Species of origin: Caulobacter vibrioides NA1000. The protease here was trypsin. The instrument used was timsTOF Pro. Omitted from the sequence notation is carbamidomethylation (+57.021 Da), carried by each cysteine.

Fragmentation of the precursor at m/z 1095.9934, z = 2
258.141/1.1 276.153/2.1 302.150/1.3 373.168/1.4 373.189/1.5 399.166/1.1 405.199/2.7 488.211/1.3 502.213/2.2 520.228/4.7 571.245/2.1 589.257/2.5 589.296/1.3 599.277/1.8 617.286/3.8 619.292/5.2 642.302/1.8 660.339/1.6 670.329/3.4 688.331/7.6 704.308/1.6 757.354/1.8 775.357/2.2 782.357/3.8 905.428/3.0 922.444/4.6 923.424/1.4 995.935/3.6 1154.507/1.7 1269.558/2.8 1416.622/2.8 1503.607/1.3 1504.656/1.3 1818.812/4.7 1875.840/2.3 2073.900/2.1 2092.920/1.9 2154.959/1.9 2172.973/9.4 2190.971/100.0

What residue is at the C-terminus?
It is lysine (K).

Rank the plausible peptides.
1) VTDGPFASFN[Deamidated]GSVEYVDEEK, probability 98%

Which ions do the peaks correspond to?
p = 2190.971, b7 = 688.331, y5 = 619.292, y16 = 1818.812, y4 = 520.228, b9 = 922.444, b6 = 617.286, y6 = 782.357, y18++ = 995.935, b7-H2O = 670.329, y11 = 1269.558, y12 = 1416.622, y3 = 405.199, y17 = 1875.840, y4-H2O = 502.213, b8 = 775.357, y2 = 276.153, y19-H2O = 2073.900, b6-H2O = 599.277, b8-H2O = 757.354, y10 = 1154.507, a7 = 660.339, int GPFA = 373.189, b4 = 373.168, a6 = 589.296, int GPF = 302.150, y2-H2O = 258.141